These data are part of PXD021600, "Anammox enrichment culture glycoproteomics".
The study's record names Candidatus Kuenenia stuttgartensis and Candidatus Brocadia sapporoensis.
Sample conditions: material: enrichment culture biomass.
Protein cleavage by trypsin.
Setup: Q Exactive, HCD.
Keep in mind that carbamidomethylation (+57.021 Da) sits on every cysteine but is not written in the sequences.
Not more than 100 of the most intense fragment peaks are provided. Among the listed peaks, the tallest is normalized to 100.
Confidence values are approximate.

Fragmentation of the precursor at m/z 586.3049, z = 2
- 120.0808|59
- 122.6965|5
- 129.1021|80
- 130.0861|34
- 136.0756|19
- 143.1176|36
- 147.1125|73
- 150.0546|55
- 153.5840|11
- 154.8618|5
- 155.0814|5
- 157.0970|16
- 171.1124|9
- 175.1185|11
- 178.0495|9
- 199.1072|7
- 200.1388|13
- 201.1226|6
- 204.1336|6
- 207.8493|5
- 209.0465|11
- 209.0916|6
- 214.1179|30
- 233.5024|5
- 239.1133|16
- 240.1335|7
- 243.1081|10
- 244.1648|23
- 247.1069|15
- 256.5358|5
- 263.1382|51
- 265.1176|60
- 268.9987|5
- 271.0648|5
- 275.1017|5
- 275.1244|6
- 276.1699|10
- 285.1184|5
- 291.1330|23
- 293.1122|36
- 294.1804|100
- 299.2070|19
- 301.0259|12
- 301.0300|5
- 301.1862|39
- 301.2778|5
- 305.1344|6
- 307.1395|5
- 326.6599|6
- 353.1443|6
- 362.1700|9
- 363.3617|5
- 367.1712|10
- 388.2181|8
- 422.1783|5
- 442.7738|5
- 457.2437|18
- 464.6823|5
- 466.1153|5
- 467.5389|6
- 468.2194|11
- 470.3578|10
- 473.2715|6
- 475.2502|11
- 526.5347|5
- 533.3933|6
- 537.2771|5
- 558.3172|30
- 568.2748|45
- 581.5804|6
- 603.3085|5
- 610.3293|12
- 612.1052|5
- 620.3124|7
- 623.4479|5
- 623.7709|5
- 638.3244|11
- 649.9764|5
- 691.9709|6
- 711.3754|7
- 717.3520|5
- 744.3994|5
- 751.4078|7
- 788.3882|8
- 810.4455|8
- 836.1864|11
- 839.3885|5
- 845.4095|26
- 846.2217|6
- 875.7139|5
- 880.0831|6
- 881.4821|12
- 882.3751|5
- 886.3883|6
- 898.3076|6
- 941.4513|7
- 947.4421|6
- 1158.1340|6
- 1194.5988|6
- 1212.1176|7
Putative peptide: VGGIGANQSSPGK
Est. probability: 99%
Runners-up: nothing close
Modified residues: none; Calculated mass: 1170.5993 Da; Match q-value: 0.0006; From protein: GDP-L-fucose synthase (wcaG, Q1PYG4); Protein positions: 69-81; Species: Kuenenia stuttgartiensis
Peak labels:
m/z 129.1021: a2+
m/z 130.0861: y1-NH3+
m/z 147.1125: y1+
m/z 157.0970: b2+
m/z 204.1336: y2+
m/z 214.1179: b3+
m/z 243.1081: GAN internal
m/z 301.1862: y3+
m/z 388.2181: y4+
m/z 457.2437: y5-H2O+
m/z 475.2502: y5+
m/z 603.3085: y6+
m/z 717.3520: y7+
m/z 788.3882: y8+
m/z 845.4095: y9+